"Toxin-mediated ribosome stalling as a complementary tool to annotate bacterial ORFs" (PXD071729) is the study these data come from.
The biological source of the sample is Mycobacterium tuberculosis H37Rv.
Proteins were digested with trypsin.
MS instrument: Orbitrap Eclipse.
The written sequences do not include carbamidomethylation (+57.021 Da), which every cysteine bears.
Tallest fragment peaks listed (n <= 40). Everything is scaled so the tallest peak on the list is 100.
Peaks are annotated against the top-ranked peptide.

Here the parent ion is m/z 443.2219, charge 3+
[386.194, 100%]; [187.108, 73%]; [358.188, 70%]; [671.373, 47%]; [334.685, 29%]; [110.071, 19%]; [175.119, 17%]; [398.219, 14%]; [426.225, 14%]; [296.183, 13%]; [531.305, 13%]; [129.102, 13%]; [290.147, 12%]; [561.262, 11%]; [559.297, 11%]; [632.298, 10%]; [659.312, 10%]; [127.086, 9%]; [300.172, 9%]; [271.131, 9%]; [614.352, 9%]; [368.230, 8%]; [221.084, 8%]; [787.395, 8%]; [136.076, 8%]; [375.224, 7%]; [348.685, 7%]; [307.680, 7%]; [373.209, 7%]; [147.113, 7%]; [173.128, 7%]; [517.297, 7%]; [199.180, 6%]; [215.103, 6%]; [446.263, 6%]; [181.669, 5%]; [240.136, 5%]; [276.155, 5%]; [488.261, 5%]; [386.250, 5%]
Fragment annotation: Imm-H (110.071); b2-NH3 2+ (127.086); y1 (175.119); y2 (290.147); b5 2+ (348.685); b3 (488.261); a4 (531.305); b4 (559.297); y5 (561.262); y6 (632.298)
Proposed peptide: RIW[Dioxidation]AHAGVDDR
Confidence: fairly confident, 85%
Could also be: none
Molecular formula: C56H86N20O18; Matched intensity: 18%; Bond coverage: 6 of 10; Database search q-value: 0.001; Source protein: Probable O-methyltransferase Rv1703c (Rv1703c, L0TAD5); Protein's organism: Mycobacterium tuberculosis; Order taken from the database: R1-W3, G7-D9